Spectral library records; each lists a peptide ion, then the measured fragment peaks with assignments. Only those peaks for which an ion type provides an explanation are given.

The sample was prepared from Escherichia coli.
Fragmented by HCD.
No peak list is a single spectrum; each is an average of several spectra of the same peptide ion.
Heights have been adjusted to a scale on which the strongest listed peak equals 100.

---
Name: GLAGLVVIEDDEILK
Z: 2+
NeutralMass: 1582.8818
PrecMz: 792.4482
moz: [102.055, 129.102, 130.086, 143.118, 147.113, 171.113, 260.197, 270.181, 271.177, 299.172, 341.219, 373.281, 384.261, 412.255, 489.147, 502.325, 617.353, 732.379, 861.421, 974.506, 1073.574, 1172.646]
y: [22, 64, 29, 97, 57, 100, 37, 29, 26, 74, 29, 21, 64, 25, 45, 18, 18, 19, 31, 42, 44, 25]
annotation: ["immonium E", "y_1-H2O", "y_1-NH3", "a_2", "y_1", "b_2", "y_2", "int(GLV)", "a_4", "b_4", "int(AGLV)", "y_3", "a_5", "b_5", "int(EDDE)", "y_4", "y_5", "y_6", "y_7", "y_8", "y_9", "y_10"]
Reliability: 99%

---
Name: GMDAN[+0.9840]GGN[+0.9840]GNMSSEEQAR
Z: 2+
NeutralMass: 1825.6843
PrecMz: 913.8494
moz: [161.074, 175.119, 189.069, 244.092, 246.156, 247.074, 302.097, 304.096, 345.103, 347.138, 359.118, 374.213, 375.133, 490.163, 503.256, 529.171, 547.182, 604.202, 632.300, 640.763, 669.268, 718.272, 719.331, 726.786, 753.296, 762.306, 788.359, 806.362, 937.404, 1051.444, 1108.467, 1205.485, 1206.475, 1223.495, 1263.498, 1280.516, 1337.536, 1434.550, 1435.542, 1452.564, 1523.602]
y: [29, 28, 32, 6, 22, 4, 6, 83, 7, 12, 5, 25, 12, 5, 28, 3, 4, 5, 20, 7, 18, 4, 51, 11, 5, 15, 27, 100, 48, 29, 58, 5, 6, 50, 4, 55, 48, 10, 11, 77, 9]
annotation: ["a_2", "y_1", "b_2", "int(AN[+0.9840]G)", "y_2", "int(MD)", "int(DAN[+0.9840])", "b_3", "int(N[+0.9840]GGN[+0.9840])", "a_4", "int(DAN[+0.9840]G)", "y_3", "b_4", "b_5", "y_4", "b_6-H2O", "b_6", "b_7", "y_5", "y_12^2+", "y_13^2+", "y_14-NH3^2+", "y_6", "y_14^2+", "y_15-H2O^2+", "y_15^2+", "y_7-H2O", "y_7", "y_8", "y_9", "y_10", "y_11-H2O", "y_11-NH3", "y_11", "y_12-NH3", "y_12", "y_13", "y_14-H2O", "y_14-NH3", "y_14", "y_15"]
Reliability: 99%